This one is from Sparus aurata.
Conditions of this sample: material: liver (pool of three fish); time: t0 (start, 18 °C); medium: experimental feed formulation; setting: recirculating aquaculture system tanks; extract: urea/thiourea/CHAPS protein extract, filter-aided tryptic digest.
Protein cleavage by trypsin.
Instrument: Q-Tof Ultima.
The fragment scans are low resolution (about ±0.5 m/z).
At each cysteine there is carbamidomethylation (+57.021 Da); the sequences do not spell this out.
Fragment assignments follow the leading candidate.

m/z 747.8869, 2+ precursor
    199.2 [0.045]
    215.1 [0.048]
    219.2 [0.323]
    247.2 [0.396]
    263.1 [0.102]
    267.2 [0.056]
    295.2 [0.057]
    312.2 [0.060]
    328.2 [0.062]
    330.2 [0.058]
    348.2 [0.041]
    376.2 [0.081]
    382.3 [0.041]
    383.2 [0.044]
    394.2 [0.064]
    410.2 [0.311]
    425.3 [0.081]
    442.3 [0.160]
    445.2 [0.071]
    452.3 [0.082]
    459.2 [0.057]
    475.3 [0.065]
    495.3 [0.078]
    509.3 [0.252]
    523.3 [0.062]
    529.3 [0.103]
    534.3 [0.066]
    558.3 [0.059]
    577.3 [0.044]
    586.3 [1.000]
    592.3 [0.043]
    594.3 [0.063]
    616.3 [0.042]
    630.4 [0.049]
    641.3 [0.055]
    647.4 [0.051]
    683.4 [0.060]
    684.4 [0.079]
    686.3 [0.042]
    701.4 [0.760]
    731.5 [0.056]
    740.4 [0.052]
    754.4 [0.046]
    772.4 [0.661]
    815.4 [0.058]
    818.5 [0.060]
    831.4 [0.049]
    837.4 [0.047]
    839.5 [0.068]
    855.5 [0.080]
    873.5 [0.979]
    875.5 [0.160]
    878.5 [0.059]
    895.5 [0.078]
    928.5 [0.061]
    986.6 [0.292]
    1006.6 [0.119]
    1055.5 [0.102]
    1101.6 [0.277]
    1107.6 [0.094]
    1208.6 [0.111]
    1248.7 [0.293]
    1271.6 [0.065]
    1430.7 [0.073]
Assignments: 442.3 is y4; 529.3 is y5; 586.3 is y6; 701.4 is y7; 772.4 is y8; 873.5 is y9; 986.6 is y10; 1101.6 is y11; 1248.7 is y12; 247.2 is b2; 394.2 is b3; 509.3 is b4; 215.1 is y2-NH3; 328.2 is y3-NH3; 425.3 is y4-NH3; 683.4 is y7-H2O; 684.4 is y7-NH3; 754.4 is y8-H2O; 855.5 is y9-H2O; 376.2 is b3-H2O; 219.2 is a2; 594.3 is a5
ID: VFFDITAN[+0.9840]GSPLGR (confidence 99%)
PTMs: deamidation on N8 | Molecular formula: C68H103N17O21 | Calculated monoisotopic mass: 1493.7514 Da | Error: +5.2 ppm | Cleavages seen: 9 of 13 | Source protein: Peptidyl-prolyl cis-trans isomerase (LOC115581389, A0A671TNN9) | Species: Sparus aurata | Neutral mass: 1493.759 Da | Residues whose order the peaks leave open: V1-F2, P11-R14